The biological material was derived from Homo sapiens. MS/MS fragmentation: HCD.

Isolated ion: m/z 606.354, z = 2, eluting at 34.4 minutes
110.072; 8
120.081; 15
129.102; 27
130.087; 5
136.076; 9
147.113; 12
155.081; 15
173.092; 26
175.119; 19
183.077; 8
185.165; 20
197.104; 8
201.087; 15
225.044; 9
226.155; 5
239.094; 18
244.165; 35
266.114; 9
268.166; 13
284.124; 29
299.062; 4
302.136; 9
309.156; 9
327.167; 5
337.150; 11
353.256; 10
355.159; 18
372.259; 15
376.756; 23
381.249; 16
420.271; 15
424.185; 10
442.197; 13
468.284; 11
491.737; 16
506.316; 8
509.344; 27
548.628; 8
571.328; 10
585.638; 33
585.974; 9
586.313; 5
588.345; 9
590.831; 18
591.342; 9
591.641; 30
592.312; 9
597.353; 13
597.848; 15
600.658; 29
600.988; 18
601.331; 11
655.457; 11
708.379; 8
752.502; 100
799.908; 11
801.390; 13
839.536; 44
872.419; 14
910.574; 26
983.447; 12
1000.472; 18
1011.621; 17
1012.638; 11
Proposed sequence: EATASPGLLKPK [99%]
From protein: Sal-like protein 2 (SALL2, Q9Y467) | Organism: Homo sapiens | Order not fixed by the main ion series: E1-A2, G7-L9
Assignments:
110.072; 8 (n/a)
120.081; 15 (n/a)
129.102; 27 (y1-H2O)
130.087; 5 (y1-NH3)
136.076; 9 (n/a)
147.113; 12 (y1)
155.081; 15 (internal-PG)
173.092; 26 (a2)
175.119; 19 (n/a)
183.077; 8 (b2-H2O)
185.165; 20 (n/a)
197.104; 8 (n/a)
201.087; 15 (b2)
225.044; 9 (n/a)
226.155; 5 (y2-H2O)
239.094; 18 (n/a)
244.165; 35 (y2)
266.114; 9 (n/a)
268.166; 13 (internal-PGL)
284.124; 29 (b3-H2O)
299.062; 4 (n/a)
302.136; 9 (b3)
309.156; 9 (n/a)
327.167; 5 (n/a)
337.150; 11 (n/a)
353.256; 10 (n/a)
355.159; 18 (b4-H2O)
372.259; 15 (y3)
376.756; 23 (y7++)
381.249; 16 (internal-PGLL)
420.271; 15 (y8++)
424.185; 10 (n/a)
442.197; 13 (b5-H2O)
468.284; 11 (n/a)
491.737; 16 (n/a)
506.316; 8 (y10++)
509.344; 27 (internal-PGLLK)
548.628; 8 (n/a)
571.328; 10 (n/a)
585.638; 33 (n/a)
585.974; 9 (n/a)
586.313; 5 (n/a)
588.345; 9 (n/a)
590.831; 18 (n/a)
591.342; 9 (n/a)
591.641; 30 (n/a)
592.312; 9 (n/a)
597.353; 13 (precursor-H2O++)
597.848; 15 (precursor-NH3++)
600.658; 29 (n/a)
600.988; 18 (n/a)
601.331; 11 (n/a)
655.457; 11 (y6)
708.379; 8 (n/a)
752.502; 100 (y7)
799.908; 11 (n/a)
801.390; 13 (n/a)
839.536; 44 (y8)
872.419; 14 (n/a)
910.574; 26 (y9)
983.447; 12 (n/a)
1000.472; 18 (n/a)
1011.621; 17 (y10)
1012.638; 11 (n/a)